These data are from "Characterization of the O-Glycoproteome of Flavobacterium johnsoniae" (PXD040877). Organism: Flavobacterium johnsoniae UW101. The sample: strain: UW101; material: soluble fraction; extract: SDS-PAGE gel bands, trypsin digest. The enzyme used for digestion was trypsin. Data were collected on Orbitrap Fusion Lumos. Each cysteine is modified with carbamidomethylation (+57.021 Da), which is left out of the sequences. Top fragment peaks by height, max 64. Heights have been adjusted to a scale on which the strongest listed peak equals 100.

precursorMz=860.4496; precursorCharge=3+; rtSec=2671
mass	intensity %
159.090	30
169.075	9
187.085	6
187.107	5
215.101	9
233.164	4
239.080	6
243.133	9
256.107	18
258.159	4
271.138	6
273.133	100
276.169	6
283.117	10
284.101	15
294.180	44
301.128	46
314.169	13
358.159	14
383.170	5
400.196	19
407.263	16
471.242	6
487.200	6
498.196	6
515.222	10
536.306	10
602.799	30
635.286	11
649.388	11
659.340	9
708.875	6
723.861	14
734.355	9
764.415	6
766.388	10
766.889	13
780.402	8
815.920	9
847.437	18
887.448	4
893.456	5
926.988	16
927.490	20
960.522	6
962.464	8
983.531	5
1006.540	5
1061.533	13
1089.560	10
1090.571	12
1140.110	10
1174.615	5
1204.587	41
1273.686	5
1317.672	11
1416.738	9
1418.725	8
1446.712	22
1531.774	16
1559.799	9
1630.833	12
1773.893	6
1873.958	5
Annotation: 294.180 y2 | 407.263 y3 | 536.306 y4 | 649.388 y5 | 764.415 y6 | 893.456 y7 | 1006.540 y8 | 926.988 y15^2 | 983.531 y16^2 | 1090.571 y18^2 | 1140.110 y19^2 | 301.128 b2 | 400.196 b3 | 515.222 b4 | 276.169 y2-18 | 283.117 b2-18 | 284.101 b2-17 | 383.170 b3-17 | 498.196 b4-17 | 273.133 a2 | 187.107 int VD-28 | 215.101 int VD | 243.133 int LE | 314.169 int VDV | 358.159 int LED | 471.242 int LLED | 487.200 int EDIE | 635.286 int PHRED | 734.355 int PHREDV | 159.090 immonium W | 927.490 y15^2 isotope
Assignment: NWVDVIPHREDVLLEDIEIFK
P(correct): 0.99
Next best: none in contention
Mods: none | Calculated mass: 2578.3431 Da | Explained intensity: 57% | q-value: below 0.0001 | Order not shown by the fragments: N1-W2, P7-L13, F20-K21